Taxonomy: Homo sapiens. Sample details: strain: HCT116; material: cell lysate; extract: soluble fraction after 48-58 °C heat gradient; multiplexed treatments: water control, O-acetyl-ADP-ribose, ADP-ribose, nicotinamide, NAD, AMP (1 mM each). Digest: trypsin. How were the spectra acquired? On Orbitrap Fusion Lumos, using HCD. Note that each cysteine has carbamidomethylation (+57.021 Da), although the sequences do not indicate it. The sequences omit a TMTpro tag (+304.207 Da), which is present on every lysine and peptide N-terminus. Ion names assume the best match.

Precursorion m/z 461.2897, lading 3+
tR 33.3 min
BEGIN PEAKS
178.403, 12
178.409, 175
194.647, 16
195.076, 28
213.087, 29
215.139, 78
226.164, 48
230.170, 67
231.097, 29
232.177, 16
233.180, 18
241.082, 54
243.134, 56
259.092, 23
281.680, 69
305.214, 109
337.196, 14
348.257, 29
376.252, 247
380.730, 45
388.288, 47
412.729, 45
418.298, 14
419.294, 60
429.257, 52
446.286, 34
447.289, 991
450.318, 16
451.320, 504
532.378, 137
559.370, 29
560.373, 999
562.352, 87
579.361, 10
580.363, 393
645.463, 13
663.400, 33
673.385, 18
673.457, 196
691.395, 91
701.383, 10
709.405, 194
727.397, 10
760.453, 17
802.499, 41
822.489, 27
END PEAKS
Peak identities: 451.32 [y1 +K]; 226.16 [y1++]; 580.36 [y2 +E]; 709.41 [y3 +E]; 822.49 [y4 +L]; 376.25 [b1 +A]; 447.29 [b2 +A]; 560.37 [b3 +I]; 673.46 [b4 +L]; 802.50 [b5 +E]; 562.35 [y2-H2O]; 281.68 [y2-H2O++]; 691.40 [y3-H2O]; 348.26 [a1]; 419.29 [a2]; 532.38 [a3]; 645.46 [a4]; 215.14 [internal-LE-CO]; 231.10 [internal-EE-CO]; 241.08 [internal-EE-H2O]; 243.13 [internal-LE]; 259.09 [internal-EE]; 305.21 [whole tag]
Plausible peptides:
#1 AAILEEK (confidence 0.98)
Modifications: only the fixed ones; Chemical formula: C50[13C]14H110N10[15N]4O18; Calculated monoisotopic mass: 1380.8474 Da; Precursor error: -0.1 ppm; Cleavages seen: 6 of 6; Residues the ladder does not order: none